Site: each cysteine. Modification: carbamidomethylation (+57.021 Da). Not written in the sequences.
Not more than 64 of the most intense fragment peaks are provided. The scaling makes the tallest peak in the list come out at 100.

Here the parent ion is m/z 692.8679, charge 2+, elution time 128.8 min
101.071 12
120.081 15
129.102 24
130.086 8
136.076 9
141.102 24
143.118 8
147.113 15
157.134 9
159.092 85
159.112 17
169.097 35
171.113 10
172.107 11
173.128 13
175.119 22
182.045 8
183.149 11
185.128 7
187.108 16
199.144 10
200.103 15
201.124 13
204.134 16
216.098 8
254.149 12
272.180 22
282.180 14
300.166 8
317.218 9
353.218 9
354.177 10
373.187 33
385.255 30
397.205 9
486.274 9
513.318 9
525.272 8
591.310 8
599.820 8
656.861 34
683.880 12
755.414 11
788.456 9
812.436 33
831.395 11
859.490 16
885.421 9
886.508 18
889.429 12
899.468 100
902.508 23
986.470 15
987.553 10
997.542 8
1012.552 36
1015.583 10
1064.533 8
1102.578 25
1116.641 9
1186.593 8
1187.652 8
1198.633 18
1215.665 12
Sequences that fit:
1. SVWLSGNQQPLR | 99%
PTMs: none
Mass error: -3.4 ppm
Matched intensity: 48%
Cleavages seen: 8 of 11
Measured neutral mass: 1383.721 Da
Order not fixed by the main ion series: S1-V2, N7-Q8, P10-L11
Marked peaks: 175.119 is y1, 385.255 is y3, 513.318 is y4, 755.414 is y6, 812.436 is y7, 899.468 is y8, 1012.552 is y9, 1198.633 is y10, 599.820 is y10++, 187.108 is b2, 373.187 is b3, 486.274 is b4, 591.310 is y10-NH3++, 169.097 is b2-H2O, 159.112 is a2, 173.128 is internal LS-CO, 201.124 is internal LS, 354.177 is internal QQP, 101.071 is Imm-Q, 159.092 is Imm-W

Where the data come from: The sample: organism: Synechococcus; treatment: cyanophage infection. Digested with trypsin. Instrument used: Q Exactive. Fragmentation used: HCD.